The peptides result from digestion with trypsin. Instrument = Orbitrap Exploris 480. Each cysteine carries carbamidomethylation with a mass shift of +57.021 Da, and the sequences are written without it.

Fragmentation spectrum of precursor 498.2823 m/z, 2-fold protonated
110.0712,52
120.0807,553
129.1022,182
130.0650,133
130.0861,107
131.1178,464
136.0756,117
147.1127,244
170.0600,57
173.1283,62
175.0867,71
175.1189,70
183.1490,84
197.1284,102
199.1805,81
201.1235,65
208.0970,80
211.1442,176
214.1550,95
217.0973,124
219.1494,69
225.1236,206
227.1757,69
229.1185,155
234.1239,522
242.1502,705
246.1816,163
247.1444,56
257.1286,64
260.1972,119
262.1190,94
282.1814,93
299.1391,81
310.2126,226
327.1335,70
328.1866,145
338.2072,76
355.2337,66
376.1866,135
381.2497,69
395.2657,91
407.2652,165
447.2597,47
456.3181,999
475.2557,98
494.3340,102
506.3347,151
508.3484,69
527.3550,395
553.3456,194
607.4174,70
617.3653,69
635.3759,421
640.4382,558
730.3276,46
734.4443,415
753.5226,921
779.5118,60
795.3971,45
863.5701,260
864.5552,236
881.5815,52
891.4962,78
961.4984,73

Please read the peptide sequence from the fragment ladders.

Precursor record: m/z 498.2823 | charge 2+ | neutral mass 994.550 Da.

Starting from water plus a proton (19.018), the y series reads from the C-terminus:
y1 147.1127: +128.0949 = K
y2 260.1972: +113.0845 = L/I
y3 407.2652: +147.0680 = F
y4 506.3347: +99.0695 = V
y5 635.3759: +129.0412 = E
y6 734.4443: +99.0684 = V
Delta (MH+ - last y): 261.11 = maybe F + N; order not shown

From these steps alone: <261.11>VEVFLK. Leu and Ile weigh the same, so both are written L.

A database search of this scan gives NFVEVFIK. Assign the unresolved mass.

- NF: calculated 261.111, observed 261.11
Calculated mass 994.549 Da; observed 994.550 Da.

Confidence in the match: 99%
Explained peaks:
- 120.0807: F immonium
- 129.1022: y1-H2O
- 130.0861: y1-NH3
- 147.1127: y1
- 234.1239: a2
- 260.1972: y2
- 262.1190: b2
- 328.1866: int(VEV)
- 376.1866: int(FVE)
- 407.2652: y3
- 475.2557: int(FVEV)
- 506.3347: y4
- 617.3653: y5-H2O
- 635.3759: y5
- 734.4443: y6